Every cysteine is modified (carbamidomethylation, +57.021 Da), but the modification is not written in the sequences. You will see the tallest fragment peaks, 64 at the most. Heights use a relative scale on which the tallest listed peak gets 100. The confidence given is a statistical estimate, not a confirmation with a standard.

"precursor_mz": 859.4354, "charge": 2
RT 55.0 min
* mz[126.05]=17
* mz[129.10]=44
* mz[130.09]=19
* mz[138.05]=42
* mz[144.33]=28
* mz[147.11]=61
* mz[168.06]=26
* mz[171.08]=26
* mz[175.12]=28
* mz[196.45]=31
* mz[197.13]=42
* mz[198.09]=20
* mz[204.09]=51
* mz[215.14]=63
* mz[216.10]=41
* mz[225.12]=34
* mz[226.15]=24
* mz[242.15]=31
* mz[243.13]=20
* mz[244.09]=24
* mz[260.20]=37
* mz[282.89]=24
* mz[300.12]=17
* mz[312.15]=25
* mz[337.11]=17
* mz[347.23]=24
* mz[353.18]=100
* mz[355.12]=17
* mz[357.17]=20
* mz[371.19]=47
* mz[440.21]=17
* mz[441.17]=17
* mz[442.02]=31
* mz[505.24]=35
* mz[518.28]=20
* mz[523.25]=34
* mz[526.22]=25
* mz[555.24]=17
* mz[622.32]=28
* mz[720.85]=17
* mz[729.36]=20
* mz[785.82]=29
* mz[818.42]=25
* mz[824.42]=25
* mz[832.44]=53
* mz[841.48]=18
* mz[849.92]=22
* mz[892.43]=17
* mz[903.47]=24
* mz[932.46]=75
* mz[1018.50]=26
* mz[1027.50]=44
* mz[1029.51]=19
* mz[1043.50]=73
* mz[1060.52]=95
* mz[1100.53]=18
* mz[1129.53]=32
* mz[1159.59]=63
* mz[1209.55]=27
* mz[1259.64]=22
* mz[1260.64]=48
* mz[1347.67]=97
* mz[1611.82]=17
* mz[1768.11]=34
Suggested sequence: ELQSTVQNSNVEELK, probability 99%
Modified residues: none | Molecular formula: C71H120N20O29 | Calculated monoisotopic mass: 1716.8530 Da | Error: +1.9 ppm | Matched intensity: 49% | Backbone bonds with an ion: 10 of 14 | Protein: RAD50 double strand break repair protein (RAD50, A0A671V2P3) | Neutral mass: 1716.856 Da | Residues the ladder does not order: E1-L2, S9-V11
Fragment ions: 129.10 [y1-H2O], 130.09 [y1-NH3], 147.11 [y1], 198.09 [int QS-H2O], 215.14 [a2], 216.10 [int QS], 225.12 [b2-H2O], 242.15 [int LQ], 243.13 [b2], 260.20 [y2], 353.18 [b3-H2O], 371.19 [b3], 440.21 [b4-H2O], 518.28 [y4], 729.36 [y13-H2O(2+)], 818.42 [y7], 932.46 [y8], 1043.50 [y9-NH3], 1060.52 [y9], 1159.59 [y10], 1260.64 [y11], 1347.67 [y12]

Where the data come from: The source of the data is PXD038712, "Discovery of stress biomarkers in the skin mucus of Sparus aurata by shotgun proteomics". Origin (species): Sparus aurata. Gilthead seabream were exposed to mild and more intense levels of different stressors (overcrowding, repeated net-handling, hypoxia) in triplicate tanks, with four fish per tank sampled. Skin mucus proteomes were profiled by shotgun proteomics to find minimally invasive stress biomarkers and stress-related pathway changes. Recorded for this sample: material: skin mucus; treatment: repeated net-handling. The proteins underwent trypsin digestion. MS used: Q Exactive.